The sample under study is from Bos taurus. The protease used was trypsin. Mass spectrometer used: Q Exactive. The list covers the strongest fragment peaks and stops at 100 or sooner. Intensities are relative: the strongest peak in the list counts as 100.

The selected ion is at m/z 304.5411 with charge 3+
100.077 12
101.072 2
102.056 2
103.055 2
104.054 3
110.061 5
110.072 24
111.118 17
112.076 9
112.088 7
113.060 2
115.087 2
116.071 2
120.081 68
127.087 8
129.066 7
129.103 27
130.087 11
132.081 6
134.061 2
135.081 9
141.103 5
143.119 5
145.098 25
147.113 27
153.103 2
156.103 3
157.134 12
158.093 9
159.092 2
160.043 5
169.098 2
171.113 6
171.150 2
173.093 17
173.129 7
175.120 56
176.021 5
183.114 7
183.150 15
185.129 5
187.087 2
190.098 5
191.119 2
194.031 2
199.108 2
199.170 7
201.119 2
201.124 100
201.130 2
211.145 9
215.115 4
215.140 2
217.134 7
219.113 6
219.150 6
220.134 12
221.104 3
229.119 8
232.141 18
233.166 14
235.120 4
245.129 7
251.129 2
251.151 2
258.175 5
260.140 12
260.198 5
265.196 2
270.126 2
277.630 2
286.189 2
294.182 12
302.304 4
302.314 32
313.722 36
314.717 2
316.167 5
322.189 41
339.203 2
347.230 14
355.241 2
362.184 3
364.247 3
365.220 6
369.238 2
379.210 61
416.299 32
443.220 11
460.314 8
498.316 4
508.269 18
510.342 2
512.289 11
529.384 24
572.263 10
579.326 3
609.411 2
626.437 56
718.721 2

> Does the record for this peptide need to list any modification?
No.

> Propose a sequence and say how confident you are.
LATPLLKR
P(correct): 0.99
Lower-ranked matches: none close

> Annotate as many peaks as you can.
112.09 [immonium R-NH3]; 157.13 [a2]; 158.09 [y1-NH3]; 175.12 [y1]; 185.13 [b2]; 265.20 [y4++]; 286.19 [y2-NH3]; 313.72 [y5++]; 355.24 [y6-H2O++]; 364.25 [y6++]; 365.22 [b4-H2O]; 416.30 [y3]; 529.38 [y4]; 609.41 [y5-NH3]; 626.44 [y5]

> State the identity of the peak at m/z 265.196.
m/z 265.196 is assigned as y4++, that is, the last 4 residues (LLKR), charge 2+.